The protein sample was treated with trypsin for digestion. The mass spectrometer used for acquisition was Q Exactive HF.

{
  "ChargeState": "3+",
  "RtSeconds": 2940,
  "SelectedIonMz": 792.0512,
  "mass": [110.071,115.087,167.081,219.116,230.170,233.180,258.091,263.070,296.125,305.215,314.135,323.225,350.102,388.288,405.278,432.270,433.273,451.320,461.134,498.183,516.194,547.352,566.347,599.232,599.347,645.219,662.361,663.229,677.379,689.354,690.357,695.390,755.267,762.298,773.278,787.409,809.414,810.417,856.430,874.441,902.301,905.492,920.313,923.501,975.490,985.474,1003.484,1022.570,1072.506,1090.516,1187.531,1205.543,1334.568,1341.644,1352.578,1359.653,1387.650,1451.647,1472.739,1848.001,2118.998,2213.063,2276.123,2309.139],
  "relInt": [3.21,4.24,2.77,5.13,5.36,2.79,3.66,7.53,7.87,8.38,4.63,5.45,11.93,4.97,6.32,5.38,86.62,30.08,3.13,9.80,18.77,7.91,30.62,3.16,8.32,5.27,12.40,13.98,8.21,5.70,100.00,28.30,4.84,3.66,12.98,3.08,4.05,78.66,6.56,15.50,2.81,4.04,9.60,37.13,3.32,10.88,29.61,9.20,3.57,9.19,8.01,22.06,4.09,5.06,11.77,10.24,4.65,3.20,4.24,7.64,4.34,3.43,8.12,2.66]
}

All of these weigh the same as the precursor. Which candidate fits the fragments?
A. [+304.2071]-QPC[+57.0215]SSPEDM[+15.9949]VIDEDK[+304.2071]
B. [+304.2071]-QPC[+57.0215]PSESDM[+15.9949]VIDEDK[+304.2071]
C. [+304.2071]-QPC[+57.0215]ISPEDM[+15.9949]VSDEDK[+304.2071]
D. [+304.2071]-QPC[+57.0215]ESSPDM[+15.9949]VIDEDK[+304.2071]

Answer: B, [+304.2071]-QPC[+57.0215]PSESDM[+15.9949]VIDEDK[+304.2071]. A count of matched b and y ions gives 12 for A, 15 for B, 6 for C and 12 for D.

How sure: high, 99%
Ions assigned: [(451.320, "y1"), (566.347, "y2"), (695.390, "y3"), (810.417, "y4"), (923.501, "y5"), (1022.570, "y6"), (433.273, "b1"), (690.357, "b3"), (787.409, "b4"), (874.441, "b5"), (1003.484, "b6"), (1090.516, "b7"), (1205.543, "b8"), (1352.578, "b9"), (1451.647, "b10"), (677.379, "y3-H2O"), (905.492, "y5-H2O"), (856.430, "b5-H2O"), (985.474, "b6-H2O"), (1072.506, "b7-H2O"), (1187.531, "b8-H2O"), (1334.568, "b9-H2O"), (1387.650, "b10-CH4SO"), (405.278, "a1"), (662.361, "a3"), (975.490, "a6"), (258.091, "internal PC[+57.0215]"), (263.070, "internal DM[+15.9949]"), (296.125, "internal PSE-H2O"), (314.135, "internal PSE"), (350.102, "internal SDM[+15.9949]"), (516.194, "internal PSESD"), (663.229, "internal PSESDM[+15.9949]"), (305.215, "cleaved tag")]